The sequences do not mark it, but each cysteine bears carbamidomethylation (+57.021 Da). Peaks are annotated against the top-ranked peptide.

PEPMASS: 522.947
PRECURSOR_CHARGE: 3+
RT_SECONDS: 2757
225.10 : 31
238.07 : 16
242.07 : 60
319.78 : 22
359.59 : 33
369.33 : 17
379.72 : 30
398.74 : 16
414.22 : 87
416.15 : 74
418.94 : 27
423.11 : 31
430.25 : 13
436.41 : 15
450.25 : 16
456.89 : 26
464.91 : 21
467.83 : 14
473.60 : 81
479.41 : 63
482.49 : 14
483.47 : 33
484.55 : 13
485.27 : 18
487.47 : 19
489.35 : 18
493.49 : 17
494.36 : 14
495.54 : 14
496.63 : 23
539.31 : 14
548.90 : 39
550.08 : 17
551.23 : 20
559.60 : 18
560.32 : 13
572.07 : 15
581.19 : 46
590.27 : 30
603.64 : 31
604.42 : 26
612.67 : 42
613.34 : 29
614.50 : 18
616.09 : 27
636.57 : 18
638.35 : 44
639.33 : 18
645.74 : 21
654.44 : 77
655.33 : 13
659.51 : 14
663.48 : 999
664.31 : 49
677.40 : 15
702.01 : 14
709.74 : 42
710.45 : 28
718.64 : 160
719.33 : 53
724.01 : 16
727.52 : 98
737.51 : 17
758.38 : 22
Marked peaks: 663.48 = y11++ | 718.64 = y12-H2O++ | 727.52 = y12++ | 242.07 = b2 | 638.35 = y5 | 548.90 = y9++ | 483.47 = y8++ | 225.10 = b2-NH3 | 418.94 = y7++ | 639.33 = y5 iso1
Proposed peptide: IQTQMEVVSTFKR
Chance of being right: 0.99
Calculated monoisotopic mass: 1565.8236 Da
Matched intensity: 51%
Backbone bonds with an ion: 6 of 12
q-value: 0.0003
Order taken from the database: T3-Q4, S9-R13

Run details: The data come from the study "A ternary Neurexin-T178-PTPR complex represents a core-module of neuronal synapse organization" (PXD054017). Species listed for the study: Mus musculus and Rattus norvegicus. Sample details: material: brain membrane fraction; treatment: affinity purification with anti-TAFA2; method: Orbitrap Elite, CID top10. Digestion was done with trypsin. Fragmentation by CID. The fragment scans are low resolution (about ±0.5 m/z).